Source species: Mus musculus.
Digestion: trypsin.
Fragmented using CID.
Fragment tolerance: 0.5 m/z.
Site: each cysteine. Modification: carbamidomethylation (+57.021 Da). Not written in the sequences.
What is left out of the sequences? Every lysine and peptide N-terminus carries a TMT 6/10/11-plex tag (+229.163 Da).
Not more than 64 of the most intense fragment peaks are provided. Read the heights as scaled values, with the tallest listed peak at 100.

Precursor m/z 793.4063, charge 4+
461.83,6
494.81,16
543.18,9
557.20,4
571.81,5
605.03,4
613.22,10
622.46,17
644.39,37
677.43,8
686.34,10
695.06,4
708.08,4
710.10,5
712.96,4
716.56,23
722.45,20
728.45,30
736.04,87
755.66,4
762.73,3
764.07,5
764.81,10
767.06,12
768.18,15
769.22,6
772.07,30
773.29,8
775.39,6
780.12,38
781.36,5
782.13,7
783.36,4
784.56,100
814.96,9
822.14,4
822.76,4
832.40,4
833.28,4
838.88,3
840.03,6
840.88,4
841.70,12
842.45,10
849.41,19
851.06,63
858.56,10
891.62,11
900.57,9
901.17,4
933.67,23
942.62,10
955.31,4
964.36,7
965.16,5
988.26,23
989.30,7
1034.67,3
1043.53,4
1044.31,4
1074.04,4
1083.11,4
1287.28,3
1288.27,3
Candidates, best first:
  LLTPNPGYGTQVGTSPAPTTPTEEEDLR [90%]
Mods: only the fixed ones; Monoisotopic mass: 3169.5982 Da; Precursor error: -0.7 ppm; Intensity explained: 50%; Bonds covered: 10 of 27; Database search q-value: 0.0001; Taxon: Mus musculus
Annotation: y8²⁺ (494.81); b8²⁺ (543.18); b3 (557.20); b10²⁺ (622.46); y11²⁺ (644.39); b11²⁺ (686.34); y13²⁺ (728.45); b12²⁺ (736.04); b5 (768.18); b5+i (769.22); y14²⁺ or y6-H2O (772.07); b14²⁺ (814.96); b15-H2O²⁺ (849.41); y16²⁺ (851.06); b15²⁺ (858.56); y17²⁺ (900.57); b17²⁺ (942.62); y18²⁺ (964.36); y8 (988.26); y8+i (989.30); y20²⁺ (1043.53)